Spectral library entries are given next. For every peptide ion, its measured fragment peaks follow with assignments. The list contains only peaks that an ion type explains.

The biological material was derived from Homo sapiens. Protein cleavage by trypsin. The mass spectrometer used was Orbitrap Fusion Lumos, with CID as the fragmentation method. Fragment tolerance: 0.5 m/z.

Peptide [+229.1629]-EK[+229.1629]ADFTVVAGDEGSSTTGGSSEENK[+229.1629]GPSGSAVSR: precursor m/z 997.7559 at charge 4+
451.7 → 53 b4++
525.4 → 22 b5++
576.1 → 37 y6 or b6++
625.3 → 58 b7++
644.9 → 16 y11++
675.0 → 100 b8++
710.5 → 70 b9++
796.6 → 44 b11++
817.4 → 19 y9
818.3 → 9 y9 iso1
861.3 → 25 b12++ or y15++
902.7 → 12 b4
918.3 → 34 y17++
976.5 → 24 b15++
1062.7 → 33 y20++
1097.2 → 11 b18-H2O++ or y21-H2O++
1105.9 → 12 y21++ or b18++
1134.8 → 73 y22++ or b19++
1199.0 → 23 y23++
1249.9 → 21 b7
1256.9 → 15 y24++
1271.6 → 10 y11-NH3
1285.5 → 44 y25++
1321.0 → 78 y26++
1348.9 → 11 b8
1350.7 → 11 b23++
1370.6 → 51 y27++
1544.0 → 25 y30++
ID confidence: 99%